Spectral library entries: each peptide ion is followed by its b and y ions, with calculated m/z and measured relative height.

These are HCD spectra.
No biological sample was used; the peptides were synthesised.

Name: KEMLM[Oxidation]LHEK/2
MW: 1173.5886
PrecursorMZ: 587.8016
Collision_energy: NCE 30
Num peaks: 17
147.11 490 y1
258.14 588 b2
276.16 411 y2
389.19 176 b3
413.21 353 y3
450.23 78 b7++
502.27 78 b4
514.75 392 b8++
523.75 98 y8++
526.30 235 y4
673.33 333 y5
762.39 78 b6
786.42 392 y6
899.45 274 b7
917.46 862 y7
1028.49 294 b8
1046.50 999 y8

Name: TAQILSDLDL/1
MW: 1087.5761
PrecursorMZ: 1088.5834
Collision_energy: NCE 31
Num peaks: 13
173.09 120 b2
247.13 30 y2
301.15 999 b3
360.21 20 y3
414.23 729 b4
527.32 280 b5
562.27 20 y5
614.35 60 b6
675.36 40 y6
729.38 130 b7
788.44 30 y7
842.46 50 b8
957.49 30 b9

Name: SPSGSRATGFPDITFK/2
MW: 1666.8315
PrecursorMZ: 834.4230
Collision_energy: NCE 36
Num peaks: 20
147.11 330 y1
185.09 100 b2
294.18 490 y2
395.23 270 y3
474.73 70 b10++
508.31 170 y4
523.26 20 b11++
572.28 70 b6
580.77 200 b12++
687.84 50 b14++
720.39 110 y6
744.36 50 b8
790.91 20 y15++
801.38 100 b9
948.45 549 b10
1096.57 20 y10
1160.53 999 b12
1273.62 90 b13
1374.66 70 b14
1521.73 20 b15

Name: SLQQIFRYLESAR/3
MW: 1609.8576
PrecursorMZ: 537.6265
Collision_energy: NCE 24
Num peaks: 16
201.12 140 b2
329.18 40 b3
333.19 30 y3
437.25 30 b7++
447.74 60 y7++
457.24 20 b4
462.23 100 y4
518.78 20 b8++
521.28 190 y8++
570.32 20 b5
575.31 30 y5
577.82 170 y9++
641.85 410 y10++
705.88 999 y11++
738.38 20 y6
1036.56 20 b8

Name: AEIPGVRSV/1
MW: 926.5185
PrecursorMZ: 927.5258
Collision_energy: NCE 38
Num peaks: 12
201.09 640 b2
205.12 64 y2
314.17 166 b3
361.22 141 y3
460.29 64 y4
468.25 77 b5
517.31 38 y5
567.31 77 b6
614.36 435 y6
723.41 179 b7
727.45 999 y7
810.45 90 b8

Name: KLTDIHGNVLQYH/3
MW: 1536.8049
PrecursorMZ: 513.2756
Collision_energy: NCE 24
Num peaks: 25
156.08 529 y1
242.19 60 b2
319.14 190 y2
354.71 230 b6++
383.22 80 b7++
415.71 10 y7++
440.24 210 b8++
447.20 60 y3
458.26 480 b4
484.24 190 y8++
489.77 190 b9++
540.78 999 y9++
546.31 100 b10++
560.28 200 y4
571.34 110 b5
598.30 50 y10++
610.34 280 b11++
648.82 779 y11++
659.35 90 y5
691.88 200 b12++
705.36 799 y12++
708.40 40 b6
773.39 50 y6
830.42 250 y7
967.47 20 y8

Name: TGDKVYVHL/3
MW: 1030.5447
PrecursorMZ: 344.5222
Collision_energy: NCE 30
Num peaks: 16
132.10 80 y1
159.08 60 b2
269.16 999 y2
274.10 10 b3
368.23 200 y3
379.73 140 y6++
382.20 120 b7++
402.20 20 b4
437.25 50 y7++
465.76 150 y8++
501.27 30 b5
531.29 290 y4
630.36 250 y5
664.33 30 b6
758.46 40 y6
763.40 10 b7

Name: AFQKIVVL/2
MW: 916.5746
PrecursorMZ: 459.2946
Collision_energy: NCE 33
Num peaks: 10
132.10 849 y1
219.11 320 b2
231.17 500 y2
347.17 350 b3
475.27 300 b4
571.42 70 y5
588.35 849 b5
687.42 999 b6
699.48 150 y6
786.49 180 b7

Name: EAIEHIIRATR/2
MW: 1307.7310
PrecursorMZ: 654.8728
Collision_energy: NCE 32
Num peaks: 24
175.12 529 y1
201.09 260 b2
276.17 50 y2
314.17 100 b3
347.20 150 y3
365.24 20 y6++
433.77 999 y7++
443.21 40 b4
481.77 20 b8++
498.29 150 y8++
503.30 60 y4
517.29 20 b9++
554.83 150 y9++
567.82 40 b10++
580.27 180 b5
590.35 460 y10++
616.39 110 y5
693.36 110 b6
729.47 80 y6
866.53 70 y7
962.54 50 b8
995.57 50 y8
1033.58 20 b9
1134.63 140 b10

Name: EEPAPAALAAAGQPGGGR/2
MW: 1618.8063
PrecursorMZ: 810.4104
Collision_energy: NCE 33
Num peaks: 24
175.12 20 y1
259.09 260 b2
346.18 10 y4
356.15 100 b3
427.18 50 b4
443.24 490 y5
571.29 70 y6
595.27 10 b6
597.32 280 y14++
628.32 430 y7
666.31 30 b7
681.37 90 y16++
699.35 420 y8
770.39 679 y9
779.39 30 b8
841.43 909 y10
850.43 10 b9
921.47 20 b10
954.51 529 y11
1025.55 370 y12
1096.59 130 y13
1193.64 999 y14
1264.68 80 y15
1361.73 130 y16